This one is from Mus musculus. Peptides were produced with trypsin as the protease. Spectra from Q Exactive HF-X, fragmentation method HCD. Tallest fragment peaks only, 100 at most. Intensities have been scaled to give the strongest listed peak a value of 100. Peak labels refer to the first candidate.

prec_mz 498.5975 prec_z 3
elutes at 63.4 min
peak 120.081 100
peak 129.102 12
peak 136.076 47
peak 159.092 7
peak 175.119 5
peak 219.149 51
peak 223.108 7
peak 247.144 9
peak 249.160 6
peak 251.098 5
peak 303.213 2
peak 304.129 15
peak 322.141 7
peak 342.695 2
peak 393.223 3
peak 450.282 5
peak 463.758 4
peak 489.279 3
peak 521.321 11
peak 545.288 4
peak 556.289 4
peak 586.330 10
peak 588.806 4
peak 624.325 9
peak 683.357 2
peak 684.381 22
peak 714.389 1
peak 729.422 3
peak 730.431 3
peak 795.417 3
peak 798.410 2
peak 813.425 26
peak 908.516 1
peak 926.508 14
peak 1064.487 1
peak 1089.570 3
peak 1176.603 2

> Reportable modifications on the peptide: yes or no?
Modifications to report: none.

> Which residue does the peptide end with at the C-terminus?
K, that is, lysine.

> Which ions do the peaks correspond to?
y2+ +RK at 303.213 | y3+ +F at 450.282 | y4+ +A at 521.321 | y5+ +Y at 684.381 | y5++ at 342.695 | y6+ +E at 813.425 | y7+ +L at 926.508 | y7++ at 463.758 | y8+ +Y at 1089.570 | y8++ at 545.288 | y9+ +S at 1176.603 | y9++ at 588.806 | y10++ +A at 624.325 | b2+ +FV at 247.144 | y1-H2O+ at 129.102 | y6-H2O+ at 795.417 | a2+ at 219.149 | ASY-H2O internal at 304.129 | ASY internal at 322.141 | immonium F at 120.081 | immonium Y at 136.076

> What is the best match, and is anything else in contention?
FVASYLEYAFRK
ID confidence: 0.99